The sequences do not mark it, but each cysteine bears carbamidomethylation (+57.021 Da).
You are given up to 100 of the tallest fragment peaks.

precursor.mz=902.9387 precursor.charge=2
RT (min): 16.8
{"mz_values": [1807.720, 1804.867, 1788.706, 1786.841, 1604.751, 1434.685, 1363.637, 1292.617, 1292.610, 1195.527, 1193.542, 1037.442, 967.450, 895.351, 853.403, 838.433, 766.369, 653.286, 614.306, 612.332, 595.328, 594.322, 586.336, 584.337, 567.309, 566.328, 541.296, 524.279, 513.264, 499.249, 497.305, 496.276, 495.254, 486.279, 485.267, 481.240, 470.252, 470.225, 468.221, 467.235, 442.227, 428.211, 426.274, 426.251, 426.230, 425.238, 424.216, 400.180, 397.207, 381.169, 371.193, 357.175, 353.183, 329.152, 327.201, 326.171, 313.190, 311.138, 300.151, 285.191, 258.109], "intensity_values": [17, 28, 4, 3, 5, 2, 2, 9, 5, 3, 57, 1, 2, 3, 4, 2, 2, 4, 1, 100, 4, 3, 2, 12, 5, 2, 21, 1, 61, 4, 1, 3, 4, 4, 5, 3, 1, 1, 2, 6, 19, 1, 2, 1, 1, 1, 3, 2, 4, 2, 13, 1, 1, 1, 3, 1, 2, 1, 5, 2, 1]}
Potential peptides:
1. ADLAAAVPENSLGEYER (confident, 99%)
Modifications: none
Molecular formula: C77H121N21O29
Monoisotopic mass: 1803.8639 Da
Mass error: -0.6 ppm
Share of listed intensity explained: 73%
Cleavages seen: 9 of 16
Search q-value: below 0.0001
Protein: Uncharacterized protein (Amuc_0574, B2UPD4)
Location: 172-188
Taxon: Akkermansia muciniphila
Neutral mass: 1803.863 Da
Marked peaks: 300.151 -> b3; 326.171 -> internal VPE; 327.201 -> internal LAAA; 353.183 -> b4-H2O; 371.193 -> b4; 397.207 -> internal AVPE; 424.216 -> b5-H2O; 442.227 -> b5; 485.267 -> a6; 495.254 -> b6-H2O; 513.264 -> b6; 584.337 -> a7; 594.322 -> b7-H2O; 612.332 -> b7; 653.286 -> y5; 766.369 -> y6; 838.433 -> b9; 853.403 -> y7; 967.450 -> y8; 1193.542 -> y10; 1292.610 -> y11; 1363.637 -> y12; 1434.685 -> y13; 1804.867 -> precursor

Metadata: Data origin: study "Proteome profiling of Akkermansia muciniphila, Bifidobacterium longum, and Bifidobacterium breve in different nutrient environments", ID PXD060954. The sample was taken from Akkermansia muciniphila ATCC BAA-835. The digest was prepared with trypsin. MS used: timsTOF Pro.